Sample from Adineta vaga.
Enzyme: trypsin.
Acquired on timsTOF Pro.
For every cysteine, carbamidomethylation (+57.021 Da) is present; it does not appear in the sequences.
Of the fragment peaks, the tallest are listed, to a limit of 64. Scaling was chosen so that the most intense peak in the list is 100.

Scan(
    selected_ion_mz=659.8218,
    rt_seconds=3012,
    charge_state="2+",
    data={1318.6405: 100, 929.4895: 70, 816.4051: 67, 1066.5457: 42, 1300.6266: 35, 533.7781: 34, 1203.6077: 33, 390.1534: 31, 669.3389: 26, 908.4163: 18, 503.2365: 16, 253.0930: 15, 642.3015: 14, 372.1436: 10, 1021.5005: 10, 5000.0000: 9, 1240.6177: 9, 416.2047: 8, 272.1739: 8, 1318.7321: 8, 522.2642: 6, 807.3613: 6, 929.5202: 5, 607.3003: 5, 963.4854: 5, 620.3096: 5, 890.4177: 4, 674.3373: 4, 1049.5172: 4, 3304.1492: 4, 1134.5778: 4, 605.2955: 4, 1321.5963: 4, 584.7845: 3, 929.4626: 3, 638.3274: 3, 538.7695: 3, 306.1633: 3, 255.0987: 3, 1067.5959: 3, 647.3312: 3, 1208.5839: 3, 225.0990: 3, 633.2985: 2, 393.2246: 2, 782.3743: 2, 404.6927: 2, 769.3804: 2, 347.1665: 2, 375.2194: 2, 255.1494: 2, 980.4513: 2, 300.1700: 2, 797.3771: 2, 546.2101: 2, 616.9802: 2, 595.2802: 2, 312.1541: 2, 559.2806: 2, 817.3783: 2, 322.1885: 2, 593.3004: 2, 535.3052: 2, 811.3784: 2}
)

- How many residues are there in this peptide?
  Residues: 10.

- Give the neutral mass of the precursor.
  Result 1317.629 Da; calc: (m/z − 1.00728) × 2.

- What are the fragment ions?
  a2 at 225.0990, b2 at 253.0930, y2 at 322.1885, b3-H2O at 372.1436, b3 at 390.1534, y3 at 393.2246, b4 at 503.2365, y4 at 522.2642, y8^2+ at 533.7781, y9-H2O^2+ at 593.3004, y5 at 669.3389, a6 at 769.3804, b6 at 797.3771, y6 at 816.4051, b7-H2O at 908.4163, y7 at 929.4895, y8-NH3 at 1049.5172, y8 at 1066.5457, y9 at 1203.6077, p at 1318.6405

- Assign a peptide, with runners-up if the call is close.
  DHHLFFEAFR, probability 0.99

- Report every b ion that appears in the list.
  b2, b3, b4 and b6.

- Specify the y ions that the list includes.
  y2, y3, y4, y5, y6, y7, y8 and y9.

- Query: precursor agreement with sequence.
  The calculated m/z is 659.8200, so the error is +2.7 ppm.